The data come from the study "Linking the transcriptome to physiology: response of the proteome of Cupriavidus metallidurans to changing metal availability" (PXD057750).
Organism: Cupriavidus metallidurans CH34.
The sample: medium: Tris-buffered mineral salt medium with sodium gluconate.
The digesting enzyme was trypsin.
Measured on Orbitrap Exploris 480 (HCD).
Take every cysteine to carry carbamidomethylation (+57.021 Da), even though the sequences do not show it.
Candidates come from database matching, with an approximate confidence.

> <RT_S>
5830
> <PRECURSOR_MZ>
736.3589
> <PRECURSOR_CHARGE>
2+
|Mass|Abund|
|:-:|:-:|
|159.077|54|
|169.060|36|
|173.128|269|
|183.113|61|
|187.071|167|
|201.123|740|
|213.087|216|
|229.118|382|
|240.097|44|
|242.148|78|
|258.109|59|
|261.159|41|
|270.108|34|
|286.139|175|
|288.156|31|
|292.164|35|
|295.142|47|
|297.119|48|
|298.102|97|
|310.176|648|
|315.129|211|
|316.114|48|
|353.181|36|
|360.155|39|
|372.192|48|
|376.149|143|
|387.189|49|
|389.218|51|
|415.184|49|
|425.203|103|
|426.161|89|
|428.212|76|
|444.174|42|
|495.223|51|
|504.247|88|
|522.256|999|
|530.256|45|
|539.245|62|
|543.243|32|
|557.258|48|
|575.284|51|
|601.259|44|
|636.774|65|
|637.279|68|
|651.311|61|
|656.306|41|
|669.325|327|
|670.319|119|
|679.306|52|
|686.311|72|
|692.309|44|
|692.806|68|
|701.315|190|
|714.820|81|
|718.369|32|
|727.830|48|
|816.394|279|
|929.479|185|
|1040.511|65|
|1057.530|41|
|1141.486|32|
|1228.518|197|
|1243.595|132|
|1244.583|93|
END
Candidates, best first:
1) VEGEQLFFPDYK, probability 0.99
Modified residues: none | Precursor error: +0.1 ppm | Bonds covered: 9 of 11 | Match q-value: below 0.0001 | Source protein: ABC-type tungstate transport system, permease component (Rmet_0895, Q1LPZ5) | Taxon: Cupriavidus metallidurans
Fragment assignments: y2 (310.18), y3 (425.20), y4 (522.26), y5 (669.33), y6 (816.39), y7 (929.48), y8 (1057.53), y10 (1243.60), b2 (229.12), b3 (286.14), b4 (415.18), b5 (543.24), y2-H2O (292.16), y4-H2O (504.25), y5-H2O (651.31), y8-NH3 (1040.51), a2 (201.12), a4 (387.19), internal-EG-CO (159.08), internal-EG-H2O (169.06), internal-EG (187.07), internal-PD (213.09), internal-EQ-H2O (240.10), internal-QL (242.15), internal-EQ (258.11), internal-LF (261.16), internal-FF (295.14), internal-GEQ-H2O (297.12), internal-EGE-H2O (298.10), internal-GEQ (315.13), internal-EGE (316.11), internal-FPD (360.16), internal-PDY (376.15), internal-QLF (389.22), internal-GEQL (428.21), internal-EGEQ (444.17)